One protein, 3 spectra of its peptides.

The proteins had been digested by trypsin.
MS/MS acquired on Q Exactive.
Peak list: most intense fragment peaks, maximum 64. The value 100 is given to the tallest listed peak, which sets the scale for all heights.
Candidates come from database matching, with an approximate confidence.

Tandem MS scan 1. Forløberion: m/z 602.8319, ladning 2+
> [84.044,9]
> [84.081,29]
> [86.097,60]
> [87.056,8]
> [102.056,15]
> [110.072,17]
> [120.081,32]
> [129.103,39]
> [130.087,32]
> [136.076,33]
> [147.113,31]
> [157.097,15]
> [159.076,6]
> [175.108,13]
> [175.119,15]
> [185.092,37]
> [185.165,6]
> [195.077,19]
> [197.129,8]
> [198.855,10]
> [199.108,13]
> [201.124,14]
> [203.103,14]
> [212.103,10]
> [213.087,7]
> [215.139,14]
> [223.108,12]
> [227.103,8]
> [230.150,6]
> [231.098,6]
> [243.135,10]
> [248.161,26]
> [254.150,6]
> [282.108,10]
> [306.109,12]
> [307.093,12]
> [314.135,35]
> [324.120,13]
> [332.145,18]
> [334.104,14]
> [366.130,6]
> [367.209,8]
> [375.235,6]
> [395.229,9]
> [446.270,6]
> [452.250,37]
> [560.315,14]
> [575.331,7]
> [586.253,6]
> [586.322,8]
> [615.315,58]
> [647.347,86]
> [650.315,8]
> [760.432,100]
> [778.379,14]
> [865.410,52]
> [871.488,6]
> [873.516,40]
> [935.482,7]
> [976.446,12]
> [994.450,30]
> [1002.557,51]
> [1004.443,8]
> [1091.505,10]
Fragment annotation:
- 84.044: immonium E-H2O
- 86.097: immonium L/I
- 87.056: immonium N
- 102.056: immonium E
- 175.108: a2
- 175.119: y1
- 185.092: b2-H2O
- 203.103: b2
- 314.135: b3-H2O
- 332.145: b3
- 375.235: y3
- 446.270: y4
- 560.315: y5
- 647.347: y6
- 760.432: y7
- 873.516: y8
- 1002.557: y9
Suggested sequence: TTEILSNASLR
Match confidence: 99%
Probable second peptide in the scan: NPESYYGFTK (2+), giving y1 147.113, b2 212.103, y2 248.161, y3 395.229, y4 452.250, y5 615.315, y6 778.379, y7 865.410, y8 994.450, y9 1091.505

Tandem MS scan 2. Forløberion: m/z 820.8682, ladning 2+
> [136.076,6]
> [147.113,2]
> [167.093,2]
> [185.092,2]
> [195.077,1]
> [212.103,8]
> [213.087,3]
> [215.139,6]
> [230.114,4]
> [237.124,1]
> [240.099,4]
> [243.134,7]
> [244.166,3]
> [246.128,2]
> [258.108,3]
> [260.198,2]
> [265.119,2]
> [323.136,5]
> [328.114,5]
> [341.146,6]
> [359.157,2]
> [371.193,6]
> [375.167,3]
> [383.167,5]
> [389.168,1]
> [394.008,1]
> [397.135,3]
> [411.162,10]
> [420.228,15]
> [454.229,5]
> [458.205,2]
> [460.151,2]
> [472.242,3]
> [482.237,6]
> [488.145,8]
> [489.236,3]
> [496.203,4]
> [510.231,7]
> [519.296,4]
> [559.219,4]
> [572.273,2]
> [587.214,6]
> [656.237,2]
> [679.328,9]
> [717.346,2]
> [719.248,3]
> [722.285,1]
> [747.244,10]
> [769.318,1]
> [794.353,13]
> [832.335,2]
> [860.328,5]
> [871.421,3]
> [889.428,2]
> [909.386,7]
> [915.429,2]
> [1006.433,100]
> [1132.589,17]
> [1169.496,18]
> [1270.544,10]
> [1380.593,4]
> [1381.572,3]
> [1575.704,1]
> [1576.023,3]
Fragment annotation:
- 136.076: immonium Y
- 147.113: y1
- 185.092: internal PD-CO
- 212.103: internal QT-H2O
- 213.087: internal PD
- 215.139: a2
- 230.114: internal QT
- 237.124: internal TY-CO
- 240.099: internal EQ-H2O
- 243.134: b2
- 258.108: internal EQ
- 260.198: y2
- 265.119: internal TY
- 328.114: internal PDD
- 341.146: internal EQT-H2O
- 359.157: internal EQT
- 371.193: b3
- 389.168: y6-NH3²⁺
- 420.228: y3
- 454.229: b4-H2O
- 472.242: b4
- 488.145: internal PDDC(+57.02)
- 519.296: y4
- 587.214: internal PDDC(+57.02)V
- 679.328: y5
- 747.244: internal PDDC(+57.02)VC(+57.02)
- 794.353: y6
- 909.386: y7
- 1006.433: y8
- 1169.496: y9
- 1270.544: y10
- 1380.593: y11-H2O
- 1381.572: y11-NH3
Suggested sequence: IEQTYPDDC(+57.02)VC(+57.02)IK
Match confidence: 99%

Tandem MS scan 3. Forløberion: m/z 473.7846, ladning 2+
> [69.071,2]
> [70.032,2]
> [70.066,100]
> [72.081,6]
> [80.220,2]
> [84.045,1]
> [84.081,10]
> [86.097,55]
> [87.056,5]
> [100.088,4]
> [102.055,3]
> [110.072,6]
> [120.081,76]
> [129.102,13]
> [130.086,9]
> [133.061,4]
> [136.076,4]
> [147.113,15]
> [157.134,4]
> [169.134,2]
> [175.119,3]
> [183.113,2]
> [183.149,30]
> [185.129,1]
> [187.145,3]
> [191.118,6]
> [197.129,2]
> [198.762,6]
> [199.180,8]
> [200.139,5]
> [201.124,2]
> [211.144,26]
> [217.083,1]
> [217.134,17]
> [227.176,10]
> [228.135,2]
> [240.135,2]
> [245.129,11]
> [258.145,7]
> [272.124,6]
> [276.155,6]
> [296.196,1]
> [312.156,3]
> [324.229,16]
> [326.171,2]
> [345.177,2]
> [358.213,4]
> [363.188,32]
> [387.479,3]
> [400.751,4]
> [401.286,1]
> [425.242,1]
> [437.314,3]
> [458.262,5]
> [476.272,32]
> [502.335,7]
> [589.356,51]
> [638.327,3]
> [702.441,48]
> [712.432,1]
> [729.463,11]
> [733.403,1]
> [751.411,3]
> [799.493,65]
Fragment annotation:
- 70.066: immonium P
- 84.045: immonium E-H2O
- 84.081: immonium K-NH3
- 86.097: immonium L/I
- 102.055: immonium E
- 120.081: immonium F
- 129.102: y1-H2O
- 130.086: y1-NH3
- 147.113: y1
- 183.113: internal LS-H2O
- 183.149: internal PL-CO
- 199.180: internal LI-CO
- 201.124: internal LS
- 211.144: internal PL
- 217.083: internal SE
- 217.134: a2
- 227.176: internal LI
- 245.129: b2
- 258.145: y2-H2O
- 276.155: y2
- 324.229: internal PLI
- 345.177: y3-H2O
- 358.213: b3
- 363.188: y3
- 437.314: internal PLIL
- 458.262: y4-H2O
- 476.272: y4
- 589.356: y5
- 702.441: y6
- 799.493: y7
Suggested sequence: FPLILSEK
Match confidence: 99%

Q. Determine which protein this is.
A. Glycosyltransferase (FUT82_06645, A0A0B7GTH7, Treponema phagedenis).

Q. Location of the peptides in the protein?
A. IEQTYPDDCVCIK (27-39), FPLILSEK (179-186), TTEILSNASLR (340-350).

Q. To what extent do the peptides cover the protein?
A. Sequence coverage: 32/377 residues, 8%.